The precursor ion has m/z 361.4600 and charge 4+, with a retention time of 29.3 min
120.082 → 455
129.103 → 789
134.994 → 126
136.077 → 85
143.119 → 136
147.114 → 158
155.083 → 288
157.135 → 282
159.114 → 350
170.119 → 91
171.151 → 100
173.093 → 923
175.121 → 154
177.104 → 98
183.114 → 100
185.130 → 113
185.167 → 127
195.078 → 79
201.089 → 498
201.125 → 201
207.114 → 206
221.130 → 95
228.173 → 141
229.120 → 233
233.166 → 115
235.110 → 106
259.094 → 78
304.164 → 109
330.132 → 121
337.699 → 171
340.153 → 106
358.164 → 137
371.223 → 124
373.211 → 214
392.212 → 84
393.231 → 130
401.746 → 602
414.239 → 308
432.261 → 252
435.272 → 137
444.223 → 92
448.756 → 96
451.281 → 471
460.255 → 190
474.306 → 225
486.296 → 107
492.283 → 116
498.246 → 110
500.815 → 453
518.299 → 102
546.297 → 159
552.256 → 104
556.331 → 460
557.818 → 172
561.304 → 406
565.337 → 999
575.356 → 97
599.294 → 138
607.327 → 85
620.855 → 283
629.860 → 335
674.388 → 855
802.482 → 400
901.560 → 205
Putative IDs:
1. IAEEVVKIEERK (prob. 0.90)
Elemental formula: C63H111N17O21
Precursor error: -2.2 ppm
Intensity explained: 64%
Protein: Cytoplasmic dynein 2 heavy chain 1 (DYNC2H1, Q8NCM8)
Organism: Homo sapiens
Fragment ions:
- y9²⁺, 565.337
- internal AE-CO, 173.093
- y5, 674.388
- y1-H2O, 129.103
- y6²⁺, 401.746
- internal AE, 201.089
- y7²⁺, 451.281
- y9-H2O²⁺, 556.331
- y8²⁺, 500.815
- y4, 561.304
- y6, 802.482
- y10²⁺, 629.860
- y10-H2O²⁺, 620.855
- a2, 157.135
- y3, 432.261
- internal EV, 229.120
- y7, 901.560
- internal EV-CO, 201.125
- y5²⁺, 337.699
- y1, 147.114
- internal VK, 228.173
- internal EEV, 358.164
- y6-NH3²⁺, 393.231
- internal AEE, 330.132
- b2, 185.130
- internal EEV-H2O, 340.153
- internal EE, 259.094

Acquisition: Origin (species): Homo sapiens. Protease: trypsin. The peptide ions were fragmented by HCD.